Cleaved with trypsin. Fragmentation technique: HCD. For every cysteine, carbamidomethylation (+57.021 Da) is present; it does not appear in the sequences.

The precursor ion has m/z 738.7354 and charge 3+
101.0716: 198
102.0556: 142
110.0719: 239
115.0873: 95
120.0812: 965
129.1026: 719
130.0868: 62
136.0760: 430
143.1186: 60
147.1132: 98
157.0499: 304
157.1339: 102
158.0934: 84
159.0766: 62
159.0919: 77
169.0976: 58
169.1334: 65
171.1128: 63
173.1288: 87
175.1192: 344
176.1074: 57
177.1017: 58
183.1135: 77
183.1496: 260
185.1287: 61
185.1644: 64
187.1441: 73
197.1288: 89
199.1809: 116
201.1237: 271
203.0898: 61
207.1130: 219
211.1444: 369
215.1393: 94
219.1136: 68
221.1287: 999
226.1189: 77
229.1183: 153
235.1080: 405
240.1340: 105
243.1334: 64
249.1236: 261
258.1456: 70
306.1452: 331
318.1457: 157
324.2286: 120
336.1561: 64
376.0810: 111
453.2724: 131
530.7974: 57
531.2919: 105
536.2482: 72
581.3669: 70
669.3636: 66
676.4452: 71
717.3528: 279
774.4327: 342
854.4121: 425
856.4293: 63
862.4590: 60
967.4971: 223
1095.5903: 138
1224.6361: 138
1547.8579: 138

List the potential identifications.
TFSFAIPLIEKLHGELQDR
ID confidence: 0.99

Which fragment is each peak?
175.12 is y1, 531.29 is y4, 717.35 is y6, 854.41 is y7, 967.50 is y8, 1095.59 is y9, 1224.64 is y10, 669.36 is y11(2+), 1547.86 is y13, 774.43 is y13(2+), 249.12 is b2, 336.16 is b3, 158.09 is y1-17, 318.15 is b3-18, 536.25 is b5-18, 221.13 is a2, 157.13 is int(AI-28), 183.15 is int(IP-28), 185.13 is int(AI), 207.11 is int(FS-28), 211.14 is int(IP), 215.14 is int(IE-28), 219.11 is int(FA), 235.11 is int(FS), 240.13 is int(EK-18), 243.13 is int(IE), 258.15 is int(EK), 306.15 is int(SFA), 324.23 is int(IPL), 453.27 is int(PLIE), 581.37 is int(PLIEK), 101.07 is Imm-Q, 102.06 is Imm-E, 110.07 is Imm-H, 120.08 is Imm-F